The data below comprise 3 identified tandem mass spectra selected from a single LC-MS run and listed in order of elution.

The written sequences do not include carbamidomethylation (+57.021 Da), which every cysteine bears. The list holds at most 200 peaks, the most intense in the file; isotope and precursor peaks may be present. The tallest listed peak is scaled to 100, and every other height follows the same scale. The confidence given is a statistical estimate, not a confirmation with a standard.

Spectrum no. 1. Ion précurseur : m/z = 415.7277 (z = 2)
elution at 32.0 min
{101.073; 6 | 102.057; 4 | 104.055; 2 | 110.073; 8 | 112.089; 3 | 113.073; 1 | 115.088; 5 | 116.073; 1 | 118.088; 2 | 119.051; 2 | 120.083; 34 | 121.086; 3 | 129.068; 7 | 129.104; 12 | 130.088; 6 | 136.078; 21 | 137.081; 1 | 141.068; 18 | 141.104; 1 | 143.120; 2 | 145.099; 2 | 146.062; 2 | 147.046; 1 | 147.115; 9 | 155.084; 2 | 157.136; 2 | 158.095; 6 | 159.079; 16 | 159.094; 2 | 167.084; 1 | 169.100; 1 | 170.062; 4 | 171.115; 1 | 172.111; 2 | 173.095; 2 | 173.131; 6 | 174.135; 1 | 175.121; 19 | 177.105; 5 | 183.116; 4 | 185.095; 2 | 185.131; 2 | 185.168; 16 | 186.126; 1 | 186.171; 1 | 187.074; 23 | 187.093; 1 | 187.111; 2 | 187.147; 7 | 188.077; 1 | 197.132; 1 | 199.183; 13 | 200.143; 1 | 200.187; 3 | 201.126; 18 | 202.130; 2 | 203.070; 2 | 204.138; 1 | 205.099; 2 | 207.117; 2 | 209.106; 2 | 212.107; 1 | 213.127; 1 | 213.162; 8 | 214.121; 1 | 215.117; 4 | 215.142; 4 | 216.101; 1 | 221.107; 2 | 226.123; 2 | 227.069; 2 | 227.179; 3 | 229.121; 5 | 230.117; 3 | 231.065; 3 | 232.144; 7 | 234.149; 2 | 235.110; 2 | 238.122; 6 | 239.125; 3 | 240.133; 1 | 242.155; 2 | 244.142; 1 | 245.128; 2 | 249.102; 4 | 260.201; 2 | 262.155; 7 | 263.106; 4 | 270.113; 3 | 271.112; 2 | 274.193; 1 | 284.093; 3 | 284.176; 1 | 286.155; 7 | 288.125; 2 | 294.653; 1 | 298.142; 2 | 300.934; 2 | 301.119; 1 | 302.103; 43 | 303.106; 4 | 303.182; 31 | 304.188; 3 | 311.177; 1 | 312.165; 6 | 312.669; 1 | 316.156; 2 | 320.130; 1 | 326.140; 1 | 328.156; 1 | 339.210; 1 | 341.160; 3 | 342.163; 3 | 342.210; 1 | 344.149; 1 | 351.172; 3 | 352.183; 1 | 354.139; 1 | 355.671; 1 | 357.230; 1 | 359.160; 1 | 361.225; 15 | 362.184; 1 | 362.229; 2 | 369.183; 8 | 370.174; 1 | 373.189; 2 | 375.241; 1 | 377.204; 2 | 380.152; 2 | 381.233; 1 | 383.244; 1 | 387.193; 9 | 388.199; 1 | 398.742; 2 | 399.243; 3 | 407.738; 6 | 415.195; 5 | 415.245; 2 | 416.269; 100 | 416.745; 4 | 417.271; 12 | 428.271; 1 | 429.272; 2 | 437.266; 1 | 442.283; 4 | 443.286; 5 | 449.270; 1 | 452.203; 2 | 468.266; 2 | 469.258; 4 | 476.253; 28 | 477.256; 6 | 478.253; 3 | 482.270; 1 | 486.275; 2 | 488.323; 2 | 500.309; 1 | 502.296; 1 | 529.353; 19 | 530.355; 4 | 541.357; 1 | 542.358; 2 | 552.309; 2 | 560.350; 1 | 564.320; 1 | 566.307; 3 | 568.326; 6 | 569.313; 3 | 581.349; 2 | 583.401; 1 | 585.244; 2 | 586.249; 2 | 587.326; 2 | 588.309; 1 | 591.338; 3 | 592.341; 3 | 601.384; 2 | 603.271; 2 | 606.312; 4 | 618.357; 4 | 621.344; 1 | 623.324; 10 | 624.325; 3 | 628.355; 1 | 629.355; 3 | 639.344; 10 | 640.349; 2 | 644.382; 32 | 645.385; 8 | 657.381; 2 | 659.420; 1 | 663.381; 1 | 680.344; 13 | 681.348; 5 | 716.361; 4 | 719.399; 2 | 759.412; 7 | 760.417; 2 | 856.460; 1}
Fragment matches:
ion	m/z
y(1) +R	175.12
y(2) +G	232.14
y(3) +A	303.18
y(5) +II	529.35
y(6) +D	644.38
y(7) +D	759.41
b(2) +AD	187.07
b(3) +D	302.10
y(1)-NH3	158.10
y(2)-NH3	215.12
y(3)-NH3	286.16
y(4)-NH3	399.24
b(3)-H2O	284.09
a(2)	159.08
IAG internal	242.16
DII internal	342.21
DDI internal	344.15
R-NH3 immonium	112.09
b(3) iso1	303.11
y(3) iso1	304.19
y(5) iso1	530.36
y(6) iso1	645.39
y(7) iso1	760.42
Hits:
- ADDIIAGR, secure

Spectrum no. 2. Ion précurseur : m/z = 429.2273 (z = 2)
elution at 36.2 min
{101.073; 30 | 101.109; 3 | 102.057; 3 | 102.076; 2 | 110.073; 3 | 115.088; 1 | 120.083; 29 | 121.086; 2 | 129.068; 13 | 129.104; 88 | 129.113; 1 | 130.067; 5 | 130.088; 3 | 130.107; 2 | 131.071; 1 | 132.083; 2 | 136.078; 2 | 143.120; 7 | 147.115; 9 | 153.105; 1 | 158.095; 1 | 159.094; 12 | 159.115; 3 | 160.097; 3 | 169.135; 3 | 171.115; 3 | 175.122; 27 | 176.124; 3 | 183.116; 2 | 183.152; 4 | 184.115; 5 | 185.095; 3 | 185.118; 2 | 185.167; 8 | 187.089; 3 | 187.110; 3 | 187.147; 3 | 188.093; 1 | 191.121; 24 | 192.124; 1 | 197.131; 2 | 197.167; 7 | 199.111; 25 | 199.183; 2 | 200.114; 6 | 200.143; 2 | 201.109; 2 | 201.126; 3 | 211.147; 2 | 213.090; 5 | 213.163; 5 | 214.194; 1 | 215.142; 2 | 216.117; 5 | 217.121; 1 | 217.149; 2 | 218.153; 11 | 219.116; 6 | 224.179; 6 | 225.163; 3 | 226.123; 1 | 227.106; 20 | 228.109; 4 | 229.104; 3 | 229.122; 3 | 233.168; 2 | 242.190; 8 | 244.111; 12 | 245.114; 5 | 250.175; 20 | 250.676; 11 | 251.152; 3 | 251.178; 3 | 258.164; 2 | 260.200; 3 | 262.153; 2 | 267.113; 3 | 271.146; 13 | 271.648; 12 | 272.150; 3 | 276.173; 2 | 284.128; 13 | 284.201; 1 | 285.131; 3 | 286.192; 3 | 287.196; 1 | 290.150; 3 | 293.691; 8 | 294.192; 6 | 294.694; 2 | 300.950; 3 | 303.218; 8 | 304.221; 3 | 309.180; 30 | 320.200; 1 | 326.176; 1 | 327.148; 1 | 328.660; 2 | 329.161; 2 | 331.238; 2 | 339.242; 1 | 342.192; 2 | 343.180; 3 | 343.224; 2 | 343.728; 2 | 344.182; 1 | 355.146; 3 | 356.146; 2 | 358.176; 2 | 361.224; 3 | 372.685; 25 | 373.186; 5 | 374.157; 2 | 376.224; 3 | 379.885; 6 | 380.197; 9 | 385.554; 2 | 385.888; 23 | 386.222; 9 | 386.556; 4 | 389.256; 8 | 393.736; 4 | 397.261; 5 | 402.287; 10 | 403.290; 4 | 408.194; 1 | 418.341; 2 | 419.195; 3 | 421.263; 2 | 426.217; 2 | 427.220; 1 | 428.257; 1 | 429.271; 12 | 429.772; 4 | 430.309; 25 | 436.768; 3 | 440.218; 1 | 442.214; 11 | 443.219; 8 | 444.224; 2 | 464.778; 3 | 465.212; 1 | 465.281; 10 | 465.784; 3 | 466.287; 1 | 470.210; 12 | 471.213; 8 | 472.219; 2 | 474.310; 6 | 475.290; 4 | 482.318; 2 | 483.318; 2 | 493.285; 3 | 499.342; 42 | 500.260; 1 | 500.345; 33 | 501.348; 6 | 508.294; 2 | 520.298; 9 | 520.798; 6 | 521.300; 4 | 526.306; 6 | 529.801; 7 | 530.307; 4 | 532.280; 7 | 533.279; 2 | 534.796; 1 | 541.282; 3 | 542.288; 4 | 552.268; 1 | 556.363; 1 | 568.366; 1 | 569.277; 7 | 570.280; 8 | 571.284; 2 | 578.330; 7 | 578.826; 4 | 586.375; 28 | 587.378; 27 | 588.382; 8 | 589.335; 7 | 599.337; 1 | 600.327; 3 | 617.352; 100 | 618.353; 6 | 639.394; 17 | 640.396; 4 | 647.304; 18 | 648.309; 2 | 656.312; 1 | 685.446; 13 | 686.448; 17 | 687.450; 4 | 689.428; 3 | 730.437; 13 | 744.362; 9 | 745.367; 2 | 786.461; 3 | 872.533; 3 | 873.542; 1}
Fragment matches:
ion	m/z
y(1) +R	175.12
y(2) +D	290.15
y(3) +E	419.20
y(4) +I	532.28
y(5) +D	647.30
y(6) +P	744.36
y(6)^2+	372.69
b(2) +LP	211.15
b(3) +D	326.18
y(1)-NH3	158.10
a(2)	183.15
E immonium	102.06
y(1) iso1	176.12
y(6)^2+ iso1	373.19
y(4) iso1	533.28
y(5) iso1	648.31
y(6) iso1	745.37
Hits:
- LPDIEDR, probable
Likely interfering peptide: GAPEGWVSPVKR (3+, m/z 428.24): b(2) 129.07, b(3) 226.12, y(2) 303.22, y(3) 402.29, y(4) 499.34, y(5) 586.38, y(6) 685.45

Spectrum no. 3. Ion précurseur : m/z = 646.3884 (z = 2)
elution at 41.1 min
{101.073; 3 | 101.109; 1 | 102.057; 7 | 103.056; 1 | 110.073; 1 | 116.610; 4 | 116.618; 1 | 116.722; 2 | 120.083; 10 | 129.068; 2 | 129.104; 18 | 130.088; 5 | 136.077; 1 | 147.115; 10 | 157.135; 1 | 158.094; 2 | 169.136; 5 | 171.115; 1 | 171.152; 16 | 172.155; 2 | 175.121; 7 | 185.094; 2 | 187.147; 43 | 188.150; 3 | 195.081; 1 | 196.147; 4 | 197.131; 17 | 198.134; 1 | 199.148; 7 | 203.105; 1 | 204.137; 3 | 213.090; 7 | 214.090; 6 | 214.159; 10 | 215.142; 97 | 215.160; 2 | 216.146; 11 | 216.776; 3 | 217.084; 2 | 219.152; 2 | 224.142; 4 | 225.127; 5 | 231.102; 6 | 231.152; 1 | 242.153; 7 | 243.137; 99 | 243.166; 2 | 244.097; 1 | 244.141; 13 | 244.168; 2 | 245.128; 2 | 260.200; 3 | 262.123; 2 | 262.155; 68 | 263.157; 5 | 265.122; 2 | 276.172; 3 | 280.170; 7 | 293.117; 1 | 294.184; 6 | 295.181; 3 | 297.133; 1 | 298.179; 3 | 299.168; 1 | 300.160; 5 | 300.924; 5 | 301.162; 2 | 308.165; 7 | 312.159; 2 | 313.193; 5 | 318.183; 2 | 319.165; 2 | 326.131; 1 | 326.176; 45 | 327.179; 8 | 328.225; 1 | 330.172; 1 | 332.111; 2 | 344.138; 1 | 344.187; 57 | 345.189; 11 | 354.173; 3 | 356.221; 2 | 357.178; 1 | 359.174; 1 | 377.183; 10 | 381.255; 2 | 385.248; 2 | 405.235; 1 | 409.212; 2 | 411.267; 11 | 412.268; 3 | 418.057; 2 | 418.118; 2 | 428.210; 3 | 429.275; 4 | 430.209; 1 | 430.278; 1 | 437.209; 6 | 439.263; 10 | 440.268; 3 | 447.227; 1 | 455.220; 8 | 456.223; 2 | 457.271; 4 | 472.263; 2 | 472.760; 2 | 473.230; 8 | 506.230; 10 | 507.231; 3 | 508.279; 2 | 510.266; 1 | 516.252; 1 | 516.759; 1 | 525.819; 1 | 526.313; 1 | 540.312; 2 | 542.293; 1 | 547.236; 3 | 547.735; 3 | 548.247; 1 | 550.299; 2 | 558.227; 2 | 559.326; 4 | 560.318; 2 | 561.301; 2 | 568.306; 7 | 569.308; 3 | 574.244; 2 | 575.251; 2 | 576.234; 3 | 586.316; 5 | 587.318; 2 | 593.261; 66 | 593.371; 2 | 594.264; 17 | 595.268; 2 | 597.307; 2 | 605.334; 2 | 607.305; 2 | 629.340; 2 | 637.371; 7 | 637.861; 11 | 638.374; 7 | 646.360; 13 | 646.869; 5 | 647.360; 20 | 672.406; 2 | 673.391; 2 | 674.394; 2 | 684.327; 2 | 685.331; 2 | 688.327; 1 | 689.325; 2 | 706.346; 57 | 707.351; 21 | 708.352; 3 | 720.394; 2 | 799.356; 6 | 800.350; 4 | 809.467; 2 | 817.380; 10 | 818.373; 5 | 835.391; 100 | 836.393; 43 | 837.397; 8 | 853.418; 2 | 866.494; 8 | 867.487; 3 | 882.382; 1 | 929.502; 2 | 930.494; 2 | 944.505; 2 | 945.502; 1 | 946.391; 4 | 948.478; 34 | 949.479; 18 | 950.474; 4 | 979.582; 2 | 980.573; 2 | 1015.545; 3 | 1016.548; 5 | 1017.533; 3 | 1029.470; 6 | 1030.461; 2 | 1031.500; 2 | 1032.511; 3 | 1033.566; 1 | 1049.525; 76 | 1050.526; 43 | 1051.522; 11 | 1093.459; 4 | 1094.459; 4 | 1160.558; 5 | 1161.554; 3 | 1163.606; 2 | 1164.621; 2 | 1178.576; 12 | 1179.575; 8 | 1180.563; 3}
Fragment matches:
ion	m/z
y(1) +K	147.12
y(2) +L	260.20
y(5) +NNA	559.33
y(6) +I	672.41
y(7) +H	809.47
y(7)^2+	405.24
y(8) +G	866.49
y(9) +I	979.58
y(10)^2+ +A	525.82
b(2) +QL	242.15
b(3) +A	313.19
y(1)-H2O	129.10
y(1)-NH3	130.09
y(5)-NH3	542.29
b(2)-H2O	224.14
b(2)-NH3	225.13
b(3)-H2O	295.18
b(9)-NH3	944.51
b(9)-H2O^2+	472.26
b(10)-NH3	1015.55
b(10)-NH3^2+	508.28
a(1)	101.07
a(2)	214.16
p-H2O^2+	637.37
K immonium	101.11
H immonium	110.07
a(2) iso1	215.16
b(9)-H2O^2+ iso1	472.76
b(9)-NH3 iso1	945.50
Hits:
- QLAIGHINNALK, probable
Likely interfering peptide: IETIEISEDSR (2+, m/z 646.33): y(1) 175.12, b(2) 243.14, y(2) 262.16, b(3) 344.19, y(3) 377.18, b(4) 457.27, y(4) 506.23, b(5) 586.32, y(5) 593.26, y(6) 706.35, y(7) 835.39, y(8) 948.48, y(9) 1049.53, y(10) 1178.58

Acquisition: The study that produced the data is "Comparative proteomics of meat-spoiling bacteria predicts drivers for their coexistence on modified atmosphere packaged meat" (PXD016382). The sample: material: bacterial cells; medium: meat simulation medium; time: exponential growth phase. Proteins were subjected to digestion with trypsin. Setup: Q Exactive HF-X, HCD.